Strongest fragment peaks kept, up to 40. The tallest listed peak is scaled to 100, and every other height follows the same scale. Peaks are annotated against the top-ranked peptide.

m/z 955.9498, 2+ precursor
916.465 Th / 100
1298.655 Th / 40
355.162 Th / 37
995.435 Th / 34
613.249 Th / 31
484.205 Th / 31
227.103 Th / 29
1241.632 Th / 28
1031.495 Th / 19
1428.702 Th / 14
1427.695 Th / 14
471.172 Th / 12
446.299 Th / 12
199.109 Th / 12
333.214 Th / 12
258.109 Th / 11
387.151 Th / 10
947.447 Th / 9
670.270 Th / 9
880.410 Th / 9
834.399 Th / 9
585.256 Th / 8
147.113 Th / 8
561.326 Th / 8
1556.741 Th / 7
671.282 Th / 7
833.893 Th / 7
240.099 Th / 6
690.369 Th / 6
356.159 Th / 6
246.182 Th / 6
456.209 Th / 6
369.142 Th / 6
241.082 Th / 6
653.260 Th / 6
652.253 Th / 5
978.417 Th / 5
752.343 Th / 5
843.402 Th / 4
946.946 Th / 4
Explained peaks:
  147.11 y(1)
  246.18 y(2)
  333.21 y(3)
  446.30 y(4)
  561.33 y(5)
  690.37 y(6)
  916.47 y(8)
  1031.50 y(9)
  1241.63 y(11)
  1298.66 y(12)
  1427.70 y(13)
  1556.74 y(14)
  227.10 b(2)
  355.16 b(3)
  484.21 b(4)
  613.25 b(5)
  670.27 b(6)
  880.41 b(8)
  995.44 b(9)
  833.89 y(15)-18^2+
  652.25 b(6)-18
  978.42 b(9)-17
  199.11 a(2)
  456.21 a(4)
  585.26 a(5)
  946.95 p-18^2+
  240.10 EQ-18 internal
  258.11 EQ internal
  369.14 EQE-18 internal
  387.15 EQE internal
  471.17 DPEE internal
  834.40 y(15)-18^2+ 13C
  947.45 p-18^2+ 13C
  1428.70 y(13) 13C
Best hit: PEQEEGPLDPEEDLSVK 99%
Elemental formula: C81H127N19O34
Theoretical neutral mass: 1909.8793 Da
Matched intensity: 94%
Backbone bonds with an ion: 13 of 16
Residues the ladder does not order: P1-E2, P7-L8, P10-E11

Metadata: Species sampled: Homo sapiens. Acquired with HCD fragmentation.